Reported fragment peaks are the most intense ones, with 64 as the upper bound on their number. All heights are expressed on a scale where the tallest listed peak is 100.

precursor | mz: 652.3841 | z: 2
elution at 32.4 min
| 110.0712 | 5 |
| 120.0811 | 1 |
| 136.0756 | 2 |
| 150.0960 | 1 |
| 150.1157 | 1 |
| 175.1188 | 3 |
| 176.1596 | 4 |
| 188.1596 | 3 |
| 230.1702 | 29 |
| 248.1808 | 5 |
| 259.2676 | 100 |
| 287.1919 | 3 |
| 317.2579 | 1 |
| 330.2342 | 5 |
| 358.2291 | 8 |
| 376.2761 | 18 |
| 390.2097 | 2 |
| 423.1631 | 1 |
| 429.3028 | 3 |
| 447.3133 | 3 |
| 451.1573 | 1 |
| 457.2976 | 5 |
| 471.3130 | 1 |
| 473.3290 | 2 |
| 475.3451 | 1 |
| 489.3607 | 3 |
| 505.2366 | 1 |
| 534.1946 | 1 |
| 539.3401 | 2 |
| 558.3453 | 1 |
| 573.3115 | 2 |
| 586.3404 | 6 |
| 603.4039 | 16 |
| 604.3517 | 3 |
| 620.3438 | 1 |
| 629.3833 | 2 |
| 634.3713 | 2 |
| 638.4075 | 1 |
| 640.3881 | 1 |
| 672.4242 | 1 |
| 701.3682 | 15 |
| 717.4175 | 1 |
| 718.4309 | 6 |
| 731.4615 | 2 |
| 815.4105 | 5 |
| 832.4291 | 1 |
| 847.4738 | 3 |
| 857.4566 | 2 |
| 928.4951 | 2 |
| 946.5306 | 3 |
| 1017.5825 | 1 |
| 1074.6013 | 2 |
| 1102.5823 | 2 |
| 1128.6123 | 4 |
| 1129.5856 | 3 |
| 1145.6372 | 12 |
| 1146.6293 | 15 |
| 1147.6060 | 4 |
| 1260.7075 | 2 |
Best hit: [TMT6plex]-QLEEQAK[TMT6plex]
Confidence: 35%
Competing matches: [TMT6plex]-QLAEADAK[TMT6plex] (confidence 20%)
More than one peptide fits the precursor and some of the fragments.
Neutral mass: 1302.754 Da
Explained peaks (top candidate):
| 110.0712 | 5 | "?"
| 120.0811 | 1 | "?"
| 136.0756 | 2 | "?"
| 150.0960 | 1 | "?"
| 150.1157 | 1 | "?"
| 175.1188 | 3 | "?"
| 176.1596 | 4 | "?"
| 188.1596 | 3 | "?"
| 230.1702 | 29 | "intact tag"
| 248.1808 | 5 | "?"
| 259.2676 | 100 | "?"
| 287.1919 | 3 | "?"
| 317.2579 | 1 | "?"
| 330.2342 | 5 | "a1+"
| 358.2291 | 8 | "b1+"
| 376.2761 | 18 | "y1+"
| 390.2097 | 2 | "?"
| 423.1631 | 1 | "?"
| 429.3028 | 3 | "y2-H2O+"
| 447.3133 | 3 | "y2+"
| 451.1573 | 1 | "?"
| 457.2976 | 5 | "?"
| 471.3130 | 1 | "b2+"
| 473.3290 | 2 | "?"
| 475.3451 | 1 | "?"
| 489.3607 | 3 | "?"
| 505.2366 | 1 | "?"
| 534.1946 | 1 | "?"
| 539.3401 | 2 | "?"
| 558.3453 | 1 | "y3-NH3+"
| 573.3115 | 2 | "?"
| 586.3404 | 6 | "?"
| 603.4039 | 16 | "?"
| 604.3517 | 3 | "?"
| 620.3438 | 1 | "?"
| 629.3833 | 2 | "?"
| 634.3713 | 2 | "?"
| 638.4075 | 1 | "?"
| 640.3881 | 1 | "?"
| 672.4242 | 1 | "?"
| 701.3682 | 15 | "?"
| 717.4175 | 1 | "?"
| 718.4309 | 6 | "?"
| 731.4615 | 2 | "?"
| 815.4105 | 5 | "?"
| 832.4291 | 1 | "?"
| 847.4738 | 3 | "?"
| 857.4566 | 2 | "b5+"
| 928.4951 | 2 | "b6+"
| 946.5306 | 3 | "?"
| 1017.5825 | 1 | "?"
| 1074.6013 | 2 | "?"
| 1102.5823 | 2 | "?"
| 1128.6123 | 4 | "?"
| 1129.5856 | 3 | "?"
| 1145.6372 | 12 | "?"
| 1146.6293 | 15 | "?"
| 1147.6060 | 4 | "?"
| 1260.7075 | 2 | "?"

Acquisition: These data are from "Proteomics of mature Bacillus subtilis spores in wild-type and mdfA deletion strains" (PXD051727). Organism: Bacillus subtilis PY79. Sample conditions: strain: PY79; material: mature spores; extract: high pH reversed-phase peptide fraction; fraction: 2. Peptides were generated by digestion with trypsin. The data come from Orbitrap Fusion.